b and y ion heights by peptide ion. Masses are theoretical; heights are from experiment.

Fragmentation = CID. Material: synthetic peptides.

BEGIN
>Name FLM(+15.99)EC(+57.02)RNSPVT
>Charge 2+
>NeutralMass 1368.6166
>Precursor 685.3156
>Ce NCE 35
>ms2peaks
1250.566  1 b10
1222.555  1 y10
1151.497  1 b9
1109.471  7 y9
1054.444  31 b8
967.412  6 b7
962.436  14 y8
853.370  3 b6
833.393  9 y7
697.268  1 b5
673.363  4 y6
625.786  100 b10(2+)
611.781  47 y10(2+)
576.252  15 b9(2+)
555.239  27 y9(2+)
537.238  5 b4
527.726  5 b8(2+)
517.262  2 y5
484.210  1 b7(2+)
481.722  3 y8(2+)
427.188  1 b6(2+)
408.195  5 b3
403.219  2 y4
316.187  14 y3
261.160  2 b2
219.134  1 y2
END

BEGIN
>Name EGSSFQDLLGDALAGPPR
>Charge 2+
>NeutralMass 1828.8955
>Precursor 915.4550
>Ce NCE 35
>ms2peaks
1655.791  1 b17
1558.738  1 b16
1556.807  1 y15
1469.775  2 y14
1461.686  14 b15
1404.664  24 b14
1333.627  19 b13
1322.706  12 y13
1220.543  8 b12
1194.648  20 y12
1149.506  11 b11
1079.621  15 y11
1034.479  5 b10
977.457  23 b9
966.537  44 y10
864.373  11 b8
853.453  100 y9
796.431  18 y8
778.907  2 y15(2+)
751.289  5 b7
735.391  3 y14(2+)
681.404  23 y7
661.857  1 y13(2+)
636.262  4 b6
610.367  20 y6
540.314  1 y11(2+)
508.204  1 b5
497.283  43 y5
427.230  11 y9(2+)
426.246  59 y4
369.224  22 y3
361.135  2 b4
274.103  1 b3
272.172  1 y2
END

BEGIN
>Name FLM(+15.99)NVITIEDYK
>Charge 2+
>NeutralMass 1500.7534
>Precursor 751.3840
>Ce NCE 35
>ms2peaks
1355.655  3 b11
1354.692  1 y11
1241.608  14 y10
1192.592  5 b10
1094.573  20 y9
1077.565  5 b9
980.530  9 y8
948.522  6 b8
881.461  100 y7
835.438  5 b7
768.377  47 y6
734.391  19 b6
677.850  5 y11(2+)
667.330  13 y5
621.308  61 y10(2+)
621.307  61 b5
554.246  23 y4
547.790  1 y9(2+)
522.238  4 b4
441.234  1 y7(2+)
425.203  9 y3
408.195  4 b3
310.176  9 y2
261.160  2 b2
END